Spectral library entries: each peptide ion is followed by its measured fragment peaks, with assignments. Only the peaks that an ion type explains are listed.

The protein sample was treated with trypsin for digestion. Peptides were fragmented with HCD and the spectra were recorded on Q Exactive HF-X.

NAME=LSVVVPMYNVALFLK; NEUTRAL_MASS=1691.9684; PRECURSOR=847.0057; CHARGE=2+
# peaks
136.0773: 21 (imm. Y)
147.1146: 8 (y1)
183.1149: 7 (b2-H2O)
201.1258: 15 (b2)
260.1990: 14 (y2)
282.1846: 46 (b3-H2O)
286.1796: 17 (internal SVV)
300.1949: 34 (b3)
381.2547: 28 (b4-H2O)
385.2470: 16 (internal SVVV)
480.3262: 8 (b5-H2O)
591.3875: 8 (y5)
598.3424: 8 (y10^2+)
605.2820: 7 (internal PMYNV)
804.4992: 7 (y7)
1195.6707: 100 (y10)
1294.7340: 14 (y11)
Posterior probability: 99%